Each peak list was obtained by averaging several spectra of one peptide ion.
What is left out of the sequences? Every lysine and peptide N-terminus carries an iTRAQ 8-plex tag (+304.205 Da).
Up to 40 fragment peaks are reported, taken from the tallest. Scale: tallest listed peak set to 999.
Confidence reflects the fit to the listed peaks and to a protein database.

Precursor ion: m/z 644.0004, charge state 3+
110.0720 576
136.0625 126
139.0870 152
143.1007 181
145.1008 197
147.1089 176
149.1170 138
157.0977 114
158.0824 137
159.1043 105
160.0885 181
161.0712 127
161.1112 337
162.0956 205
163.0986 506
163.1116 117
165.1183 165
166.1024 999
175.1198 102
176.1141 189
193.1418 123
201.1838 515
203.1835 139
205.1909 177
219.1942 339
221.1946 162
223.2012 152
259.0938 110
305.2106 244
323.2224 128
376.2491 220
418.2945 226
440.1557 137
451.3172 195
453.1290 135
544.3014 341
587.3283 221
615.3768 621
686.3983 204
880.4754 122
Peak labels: 110.0720: Imm-H, 175.1198: y_1, 305.2106: cleaved tag, 587.3283: y_6, 686.3983: y_7, 880.4754: y_9
Possible identities:
* QMGNSEVGHVNLGAGR | 0.90
Modifications: only the fixed ones
Elemental formula: C72[13C]7H132N27[15N]O26S
Calculated mass: 1928.9793 Da
Order not shown by the fragments: Q1-V7, G8-H9, N11-G15

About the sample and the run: The origin of the sample is Escherichia coli. MS2 fragmentation method: HCD.